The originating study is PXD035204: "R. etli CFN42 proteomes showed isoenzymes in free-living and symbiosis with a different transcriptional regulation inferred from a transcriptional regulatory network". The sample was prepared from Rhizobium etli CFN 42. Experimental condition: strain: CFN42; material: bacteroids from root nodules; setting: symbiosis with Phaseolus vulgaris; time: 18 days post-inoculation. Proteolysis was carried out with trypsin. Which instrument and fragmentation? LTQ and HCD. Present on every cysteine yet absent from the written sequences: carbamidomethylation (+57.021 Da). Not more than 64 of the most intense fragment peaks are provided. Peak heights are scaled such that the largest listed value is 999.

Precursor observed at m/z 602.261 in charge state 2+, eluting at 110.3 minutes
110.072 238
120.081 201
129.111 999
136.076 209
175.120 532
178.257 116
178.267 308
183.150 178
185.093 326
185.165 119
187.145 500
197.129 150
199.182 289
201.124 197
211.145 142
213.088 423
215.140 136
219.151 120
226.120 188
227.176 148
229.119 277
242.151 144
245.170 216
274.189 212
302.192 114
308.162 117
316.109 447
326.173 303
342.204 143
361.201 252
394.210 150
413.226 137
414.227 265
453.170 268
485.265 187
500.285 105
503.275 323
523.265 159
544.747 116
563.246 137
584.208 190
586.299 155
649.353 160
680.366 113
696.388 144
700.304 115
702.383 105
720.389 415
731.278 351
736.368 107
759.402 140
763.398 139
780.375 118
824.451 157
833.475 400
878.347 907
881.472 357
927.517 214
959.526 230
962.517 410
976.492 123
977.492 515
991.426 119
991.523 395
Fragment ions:
mz,ion
316.109,y2 +HC
453.170,y3 +H
584.208,y4 +M
731.278,y5 +F
878.347,y6 +F
991.426,y7 +I
544.747,y8++ +P
213.088,b2 +DP
326.173,b3 +I
308.162,b3-H2O
185.093,a2
563.246,int(FFMH)
110.072,Imm-H
120.081,Imm-F
What it could be:
  DPIFFMHHC (99%)
PTMs: only the fixed ones
Theoretical neutral mass: 1202.5001 Da
Explained intensity: 26%
Bonds covered: 7 of 8
Protein match: Monophenol monooxygenase protein (RHE_PD00076, Q8KIL0)
Species: Rhizobium etli
Termini: one end was not made by the enzyme
Residues whose order the peaks leave open: H8-C9